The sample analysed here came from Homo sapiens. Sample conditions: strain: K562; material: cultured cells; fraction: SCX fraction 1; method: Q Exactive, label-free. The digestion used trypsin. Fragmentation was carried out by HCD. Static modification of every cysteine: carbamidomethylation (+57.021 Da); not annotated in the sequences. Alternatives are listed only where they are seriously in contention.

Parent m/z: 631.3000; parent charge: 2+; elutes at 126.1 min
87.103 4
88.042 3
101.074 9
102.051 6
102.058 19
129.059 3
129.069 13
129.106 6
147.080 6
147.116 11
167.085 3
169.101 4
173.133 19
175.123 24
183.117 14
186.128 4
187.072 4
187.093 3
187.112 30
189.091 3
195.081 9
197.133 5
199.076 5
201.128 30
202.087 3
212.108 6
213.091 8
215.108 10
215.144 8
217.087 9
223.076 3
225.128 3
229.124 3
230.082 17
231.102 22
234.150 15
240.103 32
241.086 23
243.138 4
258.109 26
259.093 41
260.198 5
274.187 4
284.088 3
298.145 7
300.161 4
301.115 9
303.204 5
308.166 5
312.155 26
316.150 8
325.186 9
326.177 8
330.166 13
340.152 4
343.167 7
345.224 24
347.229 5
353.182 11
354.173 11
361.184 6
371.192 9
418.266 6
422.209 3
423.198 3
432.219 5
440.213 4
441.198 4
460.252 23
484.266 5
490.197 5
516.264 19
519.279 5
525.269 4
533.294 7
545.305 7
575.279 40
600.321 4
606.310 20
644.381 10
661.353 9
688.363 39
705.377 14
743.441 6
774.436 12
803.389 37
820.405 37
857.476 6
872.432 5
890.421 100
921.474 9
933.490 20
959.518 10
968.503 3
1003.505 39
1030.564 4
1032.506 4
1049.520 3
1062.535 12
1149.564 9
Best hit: EQISDIDDAVR via the M+1 peak
Confidence: 75%
Other candidates: EQ(deam)ISDIDDAVR - 15%
Either deamidation, or the instrument picked a heavier isotope.
Neutral mass: 1260.585 Da (M+1 peak)
Annotation (first sequence): y2 274.187 | y3 345.224 | y4 460.252 | y5 575.279 | y6 688.363 | y7 803.389 | y8 890.421 | y9 1003.505 | b2 258.109 | b3 371.192 | b3-H2O 353.182 | b4-H2O 440.213 | b4-NH3 441.198 | ISD internal 316.150